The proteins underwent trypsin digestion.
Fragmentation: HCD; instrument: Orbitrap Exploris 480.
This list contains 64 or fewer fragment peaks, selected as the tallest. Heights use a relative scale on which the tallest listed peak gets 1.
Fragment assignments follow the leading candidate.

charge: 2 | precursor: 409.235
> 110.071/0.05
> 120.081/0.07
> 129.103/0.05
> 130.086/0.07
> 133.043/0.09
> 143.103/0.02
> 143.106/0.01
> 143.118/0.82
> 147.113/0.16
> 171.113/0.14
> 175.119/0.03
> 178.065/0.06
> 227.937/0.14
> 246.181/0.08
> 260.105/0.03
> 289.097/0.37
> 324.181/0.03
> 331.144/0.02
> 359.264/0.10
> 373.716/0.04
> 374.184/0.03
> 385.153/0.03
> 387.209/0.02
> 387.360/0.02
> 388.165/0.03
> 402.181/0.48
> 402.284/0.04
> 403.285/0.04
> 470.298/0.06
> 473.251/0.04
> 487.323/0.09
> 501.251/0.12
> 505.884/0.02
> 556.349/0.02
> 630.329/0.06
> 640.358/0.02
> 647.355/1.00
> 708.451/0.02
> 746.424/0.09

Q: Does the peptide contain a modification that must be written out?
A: Yes, the peptide is modified: carbamidomethylation on C3.

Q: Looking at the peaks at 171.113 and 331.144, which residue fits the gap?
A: The residue mass of cysteine (C) with carbamidomethylation is 160.031, which matches the gap of 160.031.

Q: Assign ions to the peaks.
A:
ion	m/z
y1 +K	147.113
y2 +V	246.181
y3 +L	359.264
y4 +Q	487.323
y5 +C[Carbamidomethyl]	647.355
y5++	324.181
y6 +V	746.424
y6++	373.716
b2 +AV	171.113
b3 +C[Carbamidomethyl]	331.144
y1-H2O	129.103
y1-NH3	130.086
y4-NH3	470.298
y5-NH3	630.329
a2	143.118
int VC[Carbamidomethyl]	260.105
int C[Carbamidomethyl]Q	289.097
int VC[Carbamidomethyl]Q	388.165
int C[Carbamidomethyl]QL	402.181
int VC[Carbamidomethyl]QL	501.251
immonium C(cam)	133.043

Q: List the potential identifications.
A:
1) AVC[Carbamidomethyl]QLVK (confidence 99%)

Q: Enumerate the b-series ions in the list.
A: b2 and b3.

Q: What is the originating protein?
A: WD repeat-containing protein 37 (Wdr37, A0AAX6TM51, Heterocephalus glaber), residues 144 to 150.

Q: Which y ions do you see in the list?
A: y1, y2, y3, y4, y5 and y6.

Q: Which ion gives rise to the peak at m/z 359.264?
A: That's y3 at m/z 359.264, in other words the last 3 residues (LVK), charge 1+.